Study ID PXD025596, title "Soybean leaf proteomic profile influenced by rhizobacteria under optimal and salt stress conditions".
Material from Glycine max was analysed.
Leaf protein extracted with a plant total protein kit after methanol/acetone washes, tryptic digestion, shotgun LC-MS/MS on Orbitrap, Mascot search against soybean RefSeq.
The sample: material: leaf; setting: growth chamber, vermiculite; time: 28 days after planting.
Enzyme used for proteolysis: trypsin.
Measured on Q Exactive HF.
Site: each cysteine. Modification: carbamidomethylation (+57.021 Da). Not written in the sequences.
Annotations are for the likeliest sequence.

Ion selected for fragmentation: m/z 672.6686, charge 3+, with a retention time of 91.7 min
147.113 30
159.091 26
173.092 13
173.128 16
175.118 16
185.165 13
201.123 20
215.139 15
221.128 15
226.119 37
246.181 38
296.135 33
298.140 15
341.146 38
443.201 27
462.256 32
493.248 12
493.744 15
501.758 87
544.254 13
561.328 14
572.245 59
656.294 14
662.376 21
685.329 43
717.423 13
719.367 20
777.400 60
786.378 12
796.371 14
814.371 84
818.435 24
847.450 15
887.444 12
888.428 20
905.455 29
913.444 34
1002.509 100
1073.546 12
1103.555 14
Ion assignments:
147.11 → y1 +K
246.18 → y2 +V
462.26 → y4 +SE
561.33 → y5 +V
662.38 → y6 +T
777.40 → y7 +D
905.46 → y8 +Q
1002.51 → y9 +P
501.76 → y9++
1103.56 → y10 +T
296.14 → b3 +GTH
443.20 → b4 +F
572.25 → b5 +E
685.33 → b6 +I
814.37 → b7 +E
913.44 → b8 +V
887.44 → y8-H2O
888.43 → y8-NH3
493.25 → y9-NH3++
544.25 → a5
786.38 → a7
173.13 → int. VT-CO
201.12 → int. VT
226.12 → int. PQ
341.15 → int. PQD
Candidate: GTHFEIEVTPQDTVSEVK, probability 99%
Modifications: none | Calculated mass: 2014.9848 Da | Precursor neutral mass: 2014.984 Da